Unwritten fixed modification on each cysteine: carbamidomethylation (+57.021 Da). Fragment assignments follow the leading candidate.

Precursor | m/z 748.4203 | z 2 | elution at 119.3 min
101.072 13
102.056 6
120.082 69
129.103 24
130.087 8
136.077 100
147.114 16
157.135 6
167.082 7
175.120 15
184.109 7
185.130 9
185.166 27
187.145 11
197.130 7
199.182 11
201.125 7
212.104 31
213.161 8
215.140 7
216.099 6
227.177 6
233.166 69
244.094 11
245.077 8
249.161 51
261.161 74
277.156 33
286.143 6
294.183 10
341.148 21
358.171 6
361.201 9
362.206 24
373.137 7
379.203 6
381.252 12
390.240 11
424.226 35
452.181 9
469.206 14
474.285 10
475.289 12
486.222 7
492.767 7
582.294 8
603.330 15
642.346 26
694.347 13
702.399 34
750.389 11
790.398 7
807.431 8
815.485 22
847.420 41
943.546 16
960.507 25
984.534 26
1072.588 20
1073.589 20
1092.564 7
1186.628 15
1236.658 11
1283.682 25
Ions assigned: 702.40 [y5+], 185.17 [a2+], 642.35 [y10++], 1283.68 [y10+], 815.49 [y6+], 341.15 [int. PNE], 1072.59 [y8+], 943.55 [y7+], 175.12 [y1+], 603.33 [y4+], 1186.63 [y9+], 469.21 [int. PNEQ], 101.07 [imm. Q], 474.29 [y3+], 361.20 [y2+], 582.29 [int. PNEQI], 213.16 [b2+], 102.06 [imm. E]
Assignment: LVPNEQIVELWR
Posterior probability: 99%
Mass error: +4.4 ppm
Cleavages seen: 10 of 11
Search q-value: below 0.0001
Taxon: Candida albicans
Precursor neutral mass: 1494.826 Da
Order not fixed by the main ion series: L1-V2
Another precursor seems to contribute: FIYLLGADEITNK/2 at m/z 748.91, with 147.11 [y1+], 261.16 [b2+], 362.21 [y3+], 424.23 [b3+], 475.29 [y4+], 790.40 [y7+], 847.42 [y8+], 960.51 [y9+], 1073.59 [y10+], 1236.66 [b11+]

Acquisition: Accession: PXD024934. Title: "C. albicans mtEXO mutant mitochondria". This one is from Candida albicans. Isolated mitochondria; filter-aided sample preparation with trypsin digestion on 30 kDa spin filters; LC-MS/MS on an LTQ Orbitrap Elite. Sample details: material: isolated mitochondria; extract: FASP trypsin digest. Digestion enzyme: trypsin. Spectra were recorded on LTQ Orbitrap Elite using HCD fragmentation.